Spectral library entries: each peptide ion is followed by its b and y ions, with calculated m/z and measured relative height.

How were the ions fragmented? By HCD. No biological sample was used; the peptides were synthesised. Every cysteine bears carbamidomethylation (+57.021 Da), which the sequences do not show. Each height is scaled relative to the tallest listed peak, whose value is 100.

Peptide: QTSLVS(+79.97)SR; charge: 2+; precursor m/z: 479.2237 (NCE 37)
```text
(175.119, 100) <y1>
(230.114, 14) <b2>
(262.151, 43) <y2>
(429.149, 16) <y3>
```

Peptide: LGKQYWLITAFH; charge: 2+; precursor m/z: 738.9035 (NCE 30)
```text
(156.077, 100) <y1>
(171.113, 4) <b2>
(299.208, 23) <b3>
(303.145, 38) <y2>
(374.182, 17) <y3>
(427.266, 49) <b4>
(475.230, 50) <y4>
(588.314, 37) <y5>
(590.330, 24) <b5>
(653.851, 27) <y10^2+>
(682.362, 25) <y11^2+>
(701.398, 32) <y6>
(776.409, 13) <b6>
(887.477, 38) <y7>
(889.493, 16) <b7>
(1002.577, 12) <b8>
(1050.541, 40) <y8>
(1174.662, 7) <b10>
(1178.599, 15) <y9>
(1321.730, 9) <b11>
```

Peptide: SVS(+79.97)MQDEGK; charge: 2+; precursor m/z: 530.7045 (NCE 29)
```text
(147.113, 16) <y1>
(187.108, 43) <b2>
(204.134, 27) <y2>
(333.177, 18) <y3>
(354.106, 11) <b3>
(448.204, 25) <y4>
(576.262, 35) <y5>
(707.303, 25) <y6>
(874.301, 100) <y7>
```

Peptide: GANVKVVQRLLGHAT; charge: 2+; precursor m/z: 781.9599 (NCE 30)
```text
(243.109, 56) <b3>
(328.162, 22) <y3>
(342.177, 50) <b4>
(385.183, 44) <y4>
(498.267, 11) <y5>
(569.341, 28) <b6>
(611.375, 28) <y11^2+>
(660.909, 11) <y12^2+>
(668.409, 11) <b7>
(686.912, 78) <b13^2+>
(717.931, 11) <y13^2+>
(722.431, 100) <b14^2+>
(767.452, 11) <y7>
(895.511, 17) <y8>
(994.579, 67) <y9>
(1093.648, 72) <y10>
(1178.737, 33) <b11>
(1221.743, 39) <y11>
(1235.758, 17) <b12>
```

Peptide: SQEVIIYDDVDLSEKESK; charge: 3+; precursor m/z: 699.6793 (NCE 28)
```text
(147.113, 13) <y1>
(216.098, 100) <b2>
(234.145, 17) <y2>
(345.140, 64) <b3>
(363.187, 5) <y3>
(444.209, 30) <b4>
(491.282, 9) <y4>
(517.772, 6) <y9^2+>
(557.293, 9) <b5>
(575.285, 7) <y10^2+>
(632.799, 16) <y11^2+>
(670.377, 4) <b6>
(707.357, 19) <y6>
(714.330, 70) <y12^2+>
(770.872, 60) <y13^2+>
(820.441, 18) <y7>
(827.415, 64) <y14^2+>
(876.949, 24) <y15^2+>
(935.468, 29) <y8>
(941.470, 41) <y16^2+>
(1034.536, 11) <y9>
(1149.563, 13) <y10>
(1264.590, 27) <y11>
(1427.654, 46) <y12>
(1540.738, 12) <y13>
```

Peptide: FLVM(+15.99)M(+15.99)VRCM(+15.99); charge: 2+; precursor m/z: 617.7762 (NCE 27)
```text
(166.053, 16) <y1>
(261.160, 100) <b2>
(326.084, 16) <y2>
(360.228, 17) <b3>
(438.166, 30) <y6^2+>
(455.238, 1) <b7^2+>
(482.185, 49) <y3>
(487.700, 89) <y7^2+>
(507.264, 9) <b4>
(535.253, 4) <b8^2+>
(544.242, 25) <y8^2+>
(581.253, 25) <y4>
(654.299, 7) <b5>
(728.289, 43) <y5>
(753.367, 7) <b6>
(875.324, 83) <y6>
(909.469, 11) <b7>
(974.393, 76) <y7>
(1069.499, 4) <b8>
(1087.477, 5) <y8>
```

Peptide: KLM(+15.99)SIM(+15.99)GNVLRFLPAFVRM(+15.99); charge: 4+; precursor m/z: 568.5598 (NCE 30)
```text
(166.053, 20) <y1>
(284.649, 9) <y4^2+>
(295.173, 3) <b5^2+>
(322.154, 5) <y2>
(368.694, 67) <y6^2+>
(389.222, 6) <b3>
(397.201, 2) <b7^2+>
(421.223, 20) <y3>
(425.902, 9) <b11^3+>
(454.222, 5) <b8^2+>
(476.254, 5) <b4>
(503.757, 3) <b9^2+>
(568.291, 100) <y4>
(568.649, 6) <b15^3+>
(589.338, 21) <b5>
(633.363, 24) <y10^2+>
(638.349, 26) <b11^2+>
(639.328, 29) <y5>
(682.897, 14) <y11^2+>
(711.883, 77) <b12^2+>
(736.381, 62) <y6>
(739.919, 6) <y12^2+>
(768.429, 95) <y13^2+>
(841.947, 6) <y14^2+>
(852.470, 15) <b15^2+>
(907.438, 5) <b8>
(1006.506, 3) <b9>
```

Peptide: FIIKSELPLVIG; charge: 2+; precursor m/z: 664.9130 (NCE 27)
```text
(189.123, 82) <y2>
(261.160, 18) <b2>
(288.192, 9) <y3>
(374.244, 4) <b3>
(416.252, 3) <b7^2+>
(464.779, 95) <b8^2+>
(498.329, 14) <y5>
(502.339, 2) <b4>
(521.321, 46) <b9^2+>
(570.855, 39) <b10^2+>
(589.371, 1) <b5>
(611.413, 2) <y6>
(627.397, 2) <b11^2+>
(718.413, 5) <b6>
(831.497, 43) <b7>
(928.550, 3) <b8>
(955.582, 2) <y9>
(1041.634, 100) <b9>
(1068.666, 5) <y10>
(1140.703, 100) <b10>
```

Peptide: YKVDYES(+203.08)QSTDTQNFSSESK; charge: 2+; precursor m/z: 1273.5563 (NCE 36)
```text
(147.113, 6) <y1>
(234.145, 69) <y2>
(292.166, 94) <b2>
(363.187, 10) <y3>
(391.234, 55) <b3>
(450.219, 61) <y4>
(506.261, 59) <b4>
(537.251, 91) <y5>
(669.324, 23) <b5>
(684.320, 55) <y6>
(798.367, 100) <b6>
(926.421, 21) <y8>
(1027.469, 52) <y9>
(1142.496, 30) <y10>
(1243.544, 21) <y11>
(1330.576, 53) <y12>
(1458.634, 9) <y13>
```

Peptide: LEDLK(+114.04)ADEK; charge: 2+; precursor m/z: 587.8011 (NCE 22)
```text
(243.134, 57) <b2>
(276.155, 28) <y2>
(358.161, 25) <b3>
(391.182, 10) <y3>
(409.224, 1) <y6^2+>
(462.219, 28) <y4>
(466.738, 18) <y7^2+>
(471.245, 9) <b4>
(531.259, 21) <y8^2+>
(704.357, 32) <y5>
(713.383, 19) <b5>
(784.420, 7) <b6>
(817.441, 18) <y6>
(899.447, 26) <b7>
(932.468, 100) <y7>
(1028.490, 8) <b8>
(1061.511, 17) <y8>
```

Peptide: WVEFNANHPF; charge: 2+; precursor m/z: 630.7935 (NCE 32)
```text
(166.086, 20) <y1>
(263.139, 66) <y2>
(286.155, 45) <b2>
(400.198, 28) <y3>
(415.198, 16) <b3>
(514.241, 12) <y4>
(548.254, 4) <b9^2+>
(585.278, 17) <y5>
(699.321, 29) <y6>
(846.389, 50) <y7>
(975.432, 100) <y8>
(1074.500, 38) <y9>
```

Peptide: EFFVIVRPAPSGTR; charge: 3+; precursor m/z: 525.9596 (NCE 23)
```text
(259.140, 2) <y5^2+>
(277.118, 7) <b2>
(421.236, 9) <y8^2+>
(424.187, 3) <b3>
(470.770, 40) <y9^2+>
(517.273, 4) <y5>
(523.255, 1) <b4>
(527.312, 100) <y10^2+>
(576.846, 40) <y11^2+>
(650.380, 38) <y12^2+>
(685.363, 4) <y7>
(723.914, 1) <y13^2+>
```

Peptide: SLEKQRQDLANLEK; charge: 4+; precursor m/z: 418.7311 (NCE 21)
```text
(147.113, 6) <y1>
(195.123, 5) <y3^2+>
(201.123, 13) <b2>
(252.145, 5) <y4^2+>
(276.155, 13) <y2>
(287.663, 4) <y5^2+>
(329.174, 42) <b8^3+>
(330.166, 3) <b3>
(366.868, 7) <b9^3+>
(389.239, 22) <y3>
(390.547, 1) <b10^3+>
(428.562, 3) <b11^3+>
(435.743, 8) <b7^2+>
(491.267, 16) <y12^3+>
(493.257, 100) <b8^2+>
(503.282, 59) <y4>
(528.962, 4) <y13^3+>
(549.799, 91) <b9^2+>
(574.320, 18) <y5>
(585.317, 31) <b10^2+>
(586.320, 5) <b5>
(642.339, 23) <b11^2+>
```